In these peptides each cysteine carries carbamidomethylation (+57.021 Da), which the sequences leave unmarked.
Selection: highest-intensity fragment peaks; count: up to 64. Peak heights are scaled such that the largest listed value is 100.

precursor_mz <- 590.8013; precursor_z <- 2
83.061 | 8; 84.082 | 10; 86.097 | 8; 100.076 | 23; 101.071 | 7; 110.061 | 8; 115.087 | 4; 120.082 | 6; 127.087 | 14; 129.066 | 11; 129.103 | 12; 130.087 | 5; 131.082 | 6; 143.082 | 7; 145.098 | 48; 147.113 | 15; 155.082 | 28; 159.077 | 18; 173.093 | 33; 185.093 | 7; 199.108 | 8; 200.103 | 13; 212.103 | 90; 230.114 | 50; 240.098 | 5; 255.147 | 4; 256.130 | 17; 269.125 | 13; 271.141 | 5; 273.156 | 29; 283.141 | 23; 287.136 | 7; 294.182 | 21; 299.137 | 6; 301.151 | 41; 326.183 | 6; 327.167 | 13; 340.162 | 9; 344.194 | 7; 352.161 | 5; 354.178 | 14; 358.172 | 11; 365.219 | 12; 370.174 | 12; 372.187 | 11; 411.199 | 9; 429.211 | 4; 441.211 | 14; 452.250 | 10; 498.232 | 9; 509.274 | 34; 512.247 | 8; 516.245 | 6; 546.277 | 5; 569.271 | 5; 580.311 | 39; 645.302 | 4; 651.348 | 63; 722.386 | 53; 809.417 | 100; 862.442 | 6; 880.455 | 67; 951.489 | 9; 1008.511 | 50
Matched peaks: 147.113 (y1 +K), 294.182 (y2 +F), 365.219 (y3 +A), 452.250 (y4 +S), 509.274 (y5 +G), 580.311 (y6 +A), 651.348 (y7 +A), 722.386 (y8 +A), 809.417 (y9 +S), 880.455 (y10 +A), 951.489 (y11 +A), 1008.511 (y12 +G), 173.093 (b2 +AT), 230.114 (b3 +G), 301.151 (b4 +A), 372.187 (b5 +A), 129.103 (y1-H2O), 130.087 (y1-NH3), 862.442 (y10-H2O), 546.277 (y13-H2O++), 155.082 (b2-H2O), 212.103 (b3-H2O), 283.141 (b4-H2O), 354.178 (b5-H2O), 441.211 (b6-H2O), 512.247 (b7-H2O), 145.098 (a2), 273.156 (a4), 344.194 (a5), 101.071 (internal GA-CO), 115.087 (internal AA-CO), 129.066 (internal GA), 131.082 (internal TG-CO), 143.082 (internal AA), 159.077 (internal TG), 200.103 (internal GAA), 271.141 (internal AAAG), 287.136 (internal GAAS), 84.082 (Imm-K-NH3), 120.082 (Imm-F)
Sequence: ATGAASAAAGSAFK
Confidence: 0.99
Mods: none; Elemental formula: C50H81N15O18; Calculated monoisotopic mass: 1179.5884 Da; Precursor error: -0.3 ppm; Share of listed intensity explained: 82%; Backbone bonds with an ion: 12 of 13; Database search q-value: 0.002; Species: Gibberella zeae; Measured neutral mass: 1179.588 Da; Residues whose order the peaks leave open: A1-T2

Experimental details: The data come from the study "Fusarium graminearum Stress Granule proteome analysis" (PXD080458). Taxon: Fusarium graminearum. Experimental condition: extract: stress granule-enriched fraction. Enzyme used for proteolysis: trypsin. Recorded on Q Exactive.